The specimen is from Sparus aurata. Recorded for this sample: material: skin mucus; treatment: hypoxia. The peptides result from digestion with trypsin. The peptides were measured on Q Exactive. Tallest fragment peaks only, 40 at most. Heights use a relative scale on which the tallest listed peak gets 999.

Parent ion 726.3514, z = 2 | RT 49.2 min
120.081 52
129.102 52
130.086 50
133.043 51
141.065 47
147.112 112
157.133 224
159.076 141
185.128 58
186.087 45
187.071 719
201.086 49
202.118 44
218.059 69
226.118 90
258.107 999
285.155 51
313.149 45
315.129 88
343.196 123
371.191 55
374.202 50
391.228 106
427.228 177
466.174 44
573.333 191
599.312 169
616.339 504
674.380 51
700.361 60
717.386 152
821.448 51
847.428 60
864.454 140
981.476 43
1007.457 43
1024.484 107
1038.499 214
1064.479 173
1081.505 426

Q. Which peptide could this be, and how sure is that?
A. GEAIGC[Carbamidomethyl]FTPQSR[Deamidated]K 0.85

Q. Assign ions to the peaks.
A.
147.11 → y1
391.23 → y3
616.34 → y5
717.39 → y6
864.45 → y7
1024.48 → y8
1081.51 → y9
187.07 → b2
258.11 → b3
371.19 → b4
129.10 → y1-H2O
130.09 → y1-NH3
374.20 → y3-NH3
599.31 → y5-NH3
700.36 → y6-NH3
847.43 → y7-NH3
1007.46 → y8-NH3
1064.48 → y9-NH3
159.08 → a2
343.20 → a4
157.13 → internal AI-CO
185.13 → internal AI
201.09 → internal EA
218.06 → internal GC[Carbamidomethyl]
226.12 → internal PQ
313.15 → internal PQS
466.17 → internal GC[Carbamidomethyl]FT
120.08 → imm(F)
133.04 → imm(C(cam))